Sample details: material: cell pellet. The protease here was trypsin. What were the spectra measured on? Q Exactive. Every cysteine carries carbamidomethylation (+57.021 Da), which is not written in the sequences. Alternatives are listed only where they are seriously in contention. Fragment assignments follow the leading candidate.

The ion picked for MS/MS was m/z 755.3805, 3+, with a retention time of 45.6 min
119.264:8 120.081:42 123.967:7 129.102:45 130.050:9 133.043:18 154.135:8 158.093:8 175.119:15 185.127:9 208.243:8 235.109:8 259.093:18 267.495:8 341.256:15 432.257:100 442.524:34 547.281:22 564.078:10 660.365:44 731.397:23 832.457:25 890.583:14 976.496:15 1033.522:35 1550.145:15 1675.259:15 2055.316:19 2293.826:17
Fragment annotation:
133.043  immonium C(cam)
158.093  y1-NH3+
175.119  y1+
185.127  IA internal
341.256  b3+
432.257  y4+
547.281  y5+
660.365  y6+
731.397  y7+
832.457  y8+
976.496  y10+
1033.522  y11+
Best candidate: KLVIASDGACDTGGSTALDGSLR
Probability correct: 90%
Molecular formula: C92H158N28O36S
Calculated mass: 2263.1114 Da
Precursor error: +3.6 ppm
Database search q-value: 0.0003
Source protein: Lipoprotein (HMPREF9195_01319, A0AA87NMA6)
Location: 776-798